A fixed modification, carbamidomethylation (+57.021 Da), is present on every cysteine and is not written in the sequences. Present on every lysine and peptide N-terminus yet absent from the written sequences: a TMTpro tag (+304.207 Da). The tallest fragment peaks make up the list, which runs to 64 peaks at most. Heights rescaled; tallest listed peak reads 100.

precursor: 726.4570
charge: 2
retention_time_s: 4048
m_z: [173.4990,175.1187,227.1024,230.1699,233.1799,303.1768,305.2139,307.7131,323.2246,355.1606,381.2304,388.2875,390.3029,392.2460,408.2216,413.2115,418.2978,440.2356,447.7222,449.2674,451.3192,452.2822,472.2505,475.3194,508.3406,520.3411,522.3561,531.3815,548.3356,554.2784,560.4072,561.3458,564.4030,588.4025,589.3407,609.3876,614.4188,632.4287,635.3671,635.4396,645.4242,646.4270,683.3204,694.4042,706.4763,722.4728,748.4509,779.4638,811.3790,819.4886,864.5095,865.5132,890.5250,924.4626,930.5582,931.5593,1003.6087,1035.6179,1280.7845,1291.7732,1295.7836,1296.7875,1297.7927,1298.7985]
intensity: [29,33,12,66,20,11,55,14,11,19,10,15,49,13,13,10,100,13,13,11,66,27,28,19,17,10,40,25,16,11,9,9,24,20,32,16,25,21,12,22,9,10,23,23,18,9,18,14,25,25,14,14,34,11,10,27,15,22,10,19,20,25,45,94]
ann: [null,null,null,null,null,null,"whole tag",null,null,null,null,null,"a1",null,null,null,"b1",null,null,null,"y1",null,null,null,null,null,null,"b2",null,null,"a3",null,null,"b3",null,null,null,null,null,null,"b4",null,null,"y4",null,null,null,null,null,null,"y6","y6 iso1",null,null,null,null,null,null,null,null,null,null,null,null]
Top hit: LIGGLGGEK, very strong, 98%
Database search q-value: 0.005; Order taken from the database: G6-E8

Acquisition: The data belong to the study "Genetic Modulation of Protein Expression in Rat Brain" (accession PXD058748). Species: Rattus norvegicus. Conditions of this sample: material: whole brain. The protein sample was treated with trypsin for digestion. Note that the data were acquired on Orbitrap Fusion with HCD fragmentation.